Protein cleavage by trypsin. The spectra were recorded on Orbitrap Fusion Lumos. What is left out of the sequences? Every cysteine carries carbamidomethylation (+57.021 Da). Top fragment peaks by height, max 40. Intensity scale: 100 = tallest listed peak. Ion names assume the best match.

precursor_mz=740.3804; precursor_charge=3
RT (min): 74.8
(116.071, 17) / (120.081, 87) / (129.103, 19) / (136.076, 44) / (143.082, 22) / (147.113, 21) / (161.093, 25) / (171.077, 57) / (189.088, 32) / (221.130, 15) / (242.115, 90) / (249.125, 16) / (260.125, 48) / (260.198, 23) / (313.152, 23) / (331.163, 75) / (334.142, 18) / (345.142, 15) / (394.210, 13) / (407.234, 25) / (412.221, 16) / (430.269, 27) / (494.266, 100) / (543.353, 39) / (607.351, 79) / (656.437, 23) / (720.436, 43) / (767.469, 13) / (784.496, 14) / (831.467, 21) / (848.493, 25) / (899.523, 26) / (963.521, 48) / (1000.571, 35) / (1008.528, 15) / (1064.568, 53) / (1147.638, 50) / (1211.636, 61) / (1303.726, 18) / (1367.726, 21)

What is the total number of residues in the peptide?
A total of 21 residues.

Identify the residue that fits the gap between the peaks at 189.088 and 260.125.
The peaks are 71.037 apart, matching alanine (A) with residue mass 71.037.

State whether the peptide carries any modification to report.
Yes, the following: oxidation on M19.

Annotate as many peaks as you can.
immonium F 120.081
y1-H2O 129.103
immonium Y 136.076
internal AA 143.082
y1 147.113
a2 161.093
b2-H2O 171.077
b2 189.088
internal FT-CO 221.130
b3-H2O 242.115
internal FT 249.125
b3 260.125
y2 260.198
b4-H2O 313.152
b4 331.163
internal TDQ 345.142
y3 407.234
b5-H2O 412.221
y4-CH4SO 430.269
y4 494.266
y5-CH4SO 543.353
y5 607.351
y6-CH4SO 656.437
y6 720.436
y7-CH4SO 784.496
y7-NH3 831.467
y7 848.493
y8-CH4SO 899.523
y8 963.521
y9-CH4SO 1000.571
y9 1064.568
y10-CH4SO 1147.638
y10 1211.636
y12-CH4SO 1303.726
y12 1367.726

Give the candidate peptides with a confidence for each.
STAAVSTYAGVFTDQLLSM[Oxidation]LK, secure, 99%

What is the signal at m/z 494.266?
m/z 494.266 is identified as y4, representing the last 4 residues (SMLK), charge 1+.

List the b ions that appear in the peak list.
b2, b3 and b4.

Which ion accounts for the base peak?
The ion observed at m/z 494.266 is y4. It represents the last 4 residues (SMLK), charge 1+.

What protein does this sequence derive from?
Apolipoprotein C-II (APOC2, A0A6J2F1S5), residues 78 to 98.